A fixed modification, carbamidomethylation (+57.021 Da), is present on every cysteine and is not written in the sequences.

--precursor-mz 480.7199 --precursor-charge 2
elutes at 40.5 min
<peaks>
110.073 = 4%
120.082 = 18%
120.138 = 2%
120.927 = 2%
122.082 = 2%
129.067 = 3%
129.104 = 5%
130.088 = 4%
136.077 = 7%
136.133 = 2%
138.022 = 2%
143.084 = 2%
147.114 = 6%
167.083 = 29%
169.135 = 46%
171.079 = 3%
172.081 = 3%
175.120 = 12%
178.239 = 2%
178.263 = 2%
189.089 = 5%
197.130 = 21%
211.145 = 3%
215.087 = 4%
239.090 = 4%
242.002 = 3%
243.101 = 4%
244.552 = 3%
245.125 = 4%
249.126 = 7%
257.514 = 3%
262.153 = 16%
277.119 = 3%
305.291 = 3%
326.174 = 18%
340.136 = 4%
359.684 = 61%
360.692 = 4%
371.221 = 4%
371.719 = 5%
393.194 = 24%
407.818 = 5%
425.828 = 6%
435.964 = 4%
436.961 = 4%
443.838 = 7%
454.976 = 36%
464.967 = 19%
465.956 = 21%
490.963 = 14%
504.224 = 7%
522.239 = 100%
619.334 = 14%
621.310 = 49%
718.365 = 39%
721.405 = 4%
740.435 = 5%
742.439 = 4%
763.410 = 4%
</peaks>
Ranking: {"(-17.03)-QMPVEMSR": "high, 99%"}
Mods: cyclisation to pyroglutamate on the N-terminus
Matched intensity: 58%
Neutral mass: 959.425 Da
Explained peaks: 175.120 y1; 262.153 y2; 393.194 y3; 522.239 y4; 621.310 y5; 718.365 y6; 359.684 y6++; 340.136 b3; 245.125 y2-NH3; 504.224 y4-H2O; 215.087 a2; 169.135 internal-PV-CO; 197.130 internal-PV; 326.174 internal-PVE

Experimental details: Derived from Homo sapiens. The proteins were cleaved with trypsin. The experiment used HCD for fragmentation.